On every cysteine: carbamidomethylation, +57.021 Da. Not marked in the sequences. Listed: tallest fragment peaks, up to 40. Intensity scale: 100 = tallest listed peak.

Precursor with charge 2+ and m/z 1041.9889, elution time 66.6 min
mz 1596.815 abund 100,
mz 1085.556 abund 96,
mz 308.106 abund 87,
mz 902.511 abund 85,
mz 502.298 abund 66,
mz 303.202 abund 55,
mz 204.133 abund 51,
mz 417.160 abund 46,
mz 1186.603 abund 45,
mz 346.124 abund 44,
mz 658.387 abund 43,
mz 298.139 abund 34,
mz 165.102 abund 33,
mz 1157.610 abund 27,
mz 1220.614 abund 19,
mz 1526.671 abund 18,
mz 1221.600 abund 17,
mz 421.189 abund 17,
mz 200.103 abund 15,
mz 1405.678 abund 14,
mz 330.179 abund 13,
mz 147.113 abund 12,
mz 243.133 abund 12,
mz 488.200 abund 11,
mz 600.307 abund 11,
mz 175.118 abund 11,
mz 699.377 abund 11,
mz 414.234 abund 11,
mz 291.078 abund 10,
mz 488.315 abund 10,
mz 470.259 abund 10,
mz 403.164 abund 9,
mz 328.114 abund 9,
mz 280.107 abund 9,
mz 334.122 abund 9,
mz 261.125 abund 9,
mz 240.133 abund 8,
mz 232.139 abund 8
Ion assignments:
308.106 → b2
902.511 → y9
502.298 → y5
303.202 → y3
204.133 → y2
658.387 → y7
1220.614 → y12
421.189 → b3
200.103 → int AQ
1405.678 → y14
147.113 → y1
243.133 → int LE
414.234 → y4-NH3
403.164 → int CLE
280.107 → a2
Best hit: FCLEQNAGNM[Oxidation]PFGVAQVGK (99%)
Formula: C90H139N25O28S2; Monoisotopic mass: 2081.9663 Da; Error: -1.5 ppm; Intensity explained: 46%; From protein: glycine--tRNA ligase (PANT1444_LOCUS16944, A0A7S0HU55); Species: Phaeocystis antarctica; Measured neutral mass: 2081.963 Da; Residues whose order the peaks leave open: F1-C2, E4-Q5, N6-A7, G8-M10, P11-F12, G13-V14, A15-Q16

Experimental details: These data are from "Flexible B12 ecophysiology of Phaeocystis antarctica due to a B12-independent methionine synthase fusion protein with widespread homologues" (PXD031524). The biological source of the sample is Phaeocystis antarctica. Protease: trypsin. What were the spectra measured on? Q Exactive.